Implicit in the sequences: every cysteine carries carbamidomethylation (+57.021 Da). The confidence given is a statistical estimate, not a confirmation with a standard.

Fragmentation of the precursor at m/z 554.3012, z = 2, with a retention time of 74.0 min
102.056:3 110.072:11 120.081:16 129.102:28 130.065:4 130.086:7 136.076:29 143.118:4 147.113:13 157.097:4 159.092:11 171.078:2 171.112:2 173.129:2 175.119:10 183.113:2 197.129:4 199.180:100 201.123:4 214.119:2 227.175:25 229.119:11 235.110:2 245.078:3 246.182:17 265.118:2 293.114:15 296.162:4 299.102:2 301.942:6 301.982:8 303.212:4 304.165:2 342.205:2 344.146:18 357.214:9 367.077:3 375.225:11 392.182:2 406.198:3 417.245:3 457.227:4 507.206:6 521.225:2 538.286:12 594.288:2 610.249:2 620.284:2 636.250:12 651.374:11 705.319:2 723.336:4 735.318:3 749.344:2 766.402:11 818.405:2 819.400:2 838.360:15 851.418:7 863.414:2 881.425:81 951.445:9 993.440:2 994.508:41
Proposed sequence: ILDDLYEVK
Confidence in the match: 99%
PTMs: none | Elemental formula: C51H82N10O17 | Monoisotopic mass: 1106.5859 Da | Precursor mass error: +1.7 ppm | Explained intensity: 73% | Cleavages seen: 8 of 8 | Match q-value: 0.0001 | Neutral mass: 1106.588 Da
Identified fragments:
y1 147.11
y2 246.18
y3 375.23
y4 538.29
y5 651.37
y6 766.40
y7 881.43
y8 994.51
b2 227.18
b3 342.21
b4 457.23
y1-H2O 129.10
y1-NH3 130.09
y3-H2O 357.21
y7-H2O 863.41
a2 199.18
internal LD-CO 201.12
internal LD 229.12
internal YE-CO 265.12
internal YE 293.11
internal LDD 344.15
internal DLY 392.18
internal LYE 406.20
internal DDLY 507.21
internal DLYE 521.23
Imm-E 102.06
Imm-Y 136.08

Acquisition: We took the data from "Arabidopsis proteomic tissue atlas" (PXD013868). Sampled organism(s): Arabidopsis thaliana. Protein digestion was performed with trypsin. MS/MS on Q Exactive HF, fragmentation by HCD.